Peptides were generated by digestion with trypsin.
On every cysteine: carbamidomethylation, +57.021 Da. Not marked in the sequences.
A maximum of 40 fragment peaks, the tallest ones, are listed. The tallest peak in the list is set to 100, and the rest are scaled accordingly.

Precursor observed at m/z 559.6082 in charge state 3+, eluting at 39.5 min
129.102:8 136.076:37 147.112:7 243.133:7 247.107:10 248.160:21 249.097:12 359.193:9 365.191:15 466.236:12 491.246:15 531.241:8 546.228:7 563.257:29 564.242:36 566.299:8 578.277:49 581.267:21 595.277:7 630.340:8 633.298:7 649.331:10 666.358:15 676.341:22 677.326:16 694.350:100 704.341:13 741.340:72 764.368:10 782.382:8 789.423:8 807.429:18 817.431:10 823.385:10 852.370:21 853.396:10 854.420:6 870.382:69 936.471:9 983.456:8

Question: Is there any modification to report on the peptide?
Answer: None to report.

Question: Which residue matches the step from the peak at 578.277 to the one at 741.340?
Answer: The gap equals 163.063 and corresponds to tyrosine (Y), which has a residue mass of 163.063.

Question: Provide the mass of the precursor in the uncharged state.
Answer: Take the m/z, subtract 1.00728, multiply what remains by 3, and you get 1675.803 Da.

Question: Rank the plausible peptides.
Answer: QHVTDLLEYSNETK, firm

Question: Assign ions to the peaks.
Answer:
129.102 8 y(1)-H2O
136.076 37 Imm-Y
147.112 7 y(1)
243.133 7 internal LE
247.107 10 unassigned
248.160 21 y(2)
249.097 12 b(2)-NH3
359.193 9 y(3)-H2O
365.191 15 b(3)
466.236 12 b(4)
491.246 15 y(4)
531.241 8 unassigned
546.228 7 unassigned
563.257 29 b(5)-H2O
564.242 36 b(5)-NH3
566.299 8 unassigned
578.277 49 y(5)
581.267 21 b(5)
595.277 7 unassigned
630.340 8 unassigned
633.298 7 unassigned
649.331 10 unassigned
666.358 15 a(6)
676.341 22 b(6)-H2O
677.326 16 b(6)-NH3
694.350 100 b(6)
704.341 13 unassigned
741.340 72 y(6)
764.368 10 unassigned
782.382 8 unassigned
789.423 8 b(7)-H2O
807.429 18 b(7)
817.431 10 unassigned
823.385 10 unassigned
852.370 21 y(7)-H2O
853.396 10 unassigned
854.420 6 unassigned
870.382 69 y(7)
936.471 9 b(8)
983.456 8 y(8)